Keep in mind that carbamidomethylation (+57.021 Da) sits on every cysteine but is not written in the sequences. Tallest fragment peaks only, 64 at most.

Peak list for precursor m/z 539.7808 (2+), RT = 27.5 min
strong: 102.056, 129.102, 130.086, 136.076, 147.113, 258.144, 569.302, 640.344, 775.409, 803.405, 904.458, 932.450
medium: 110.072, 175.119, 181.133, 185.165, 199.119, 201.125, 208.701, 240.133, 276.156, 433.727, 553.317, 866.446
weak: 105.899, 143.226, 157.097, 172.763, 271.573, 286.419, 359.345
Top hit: [+42.0106]-RIQEAYEK
Estimated confidence: 80%
Alternatives: none
Measured neutral mass: 1077.547 Da
Labelled peaks:
147.113 y1
276.156 y2
199.119 b1
569.302 b4
640.344 b5
803.405 b6
932.450 b7
129.102 y1-H2O
130.086 y1-NH3
258.144 y2-H2O
775.409 a6
904.458 a7
102.056 Imm-E
136.076 Imm-Y

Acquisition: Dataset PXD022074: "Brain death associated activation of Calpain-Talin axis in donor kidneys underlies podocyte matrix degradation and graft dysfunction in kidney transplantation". Sample: Homo sapiens. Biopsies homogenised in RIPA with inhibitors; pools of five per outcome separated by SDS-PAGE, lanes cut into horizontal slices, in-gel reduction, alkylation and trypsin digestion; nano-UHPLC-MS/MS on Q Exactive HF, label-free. Sample details: run type: fraction series; material: kidney cortex biopsy, pooled; fraction: gel slice 16. The peptides come from proteins digested with trypsin. The data come from Q Exactive HF.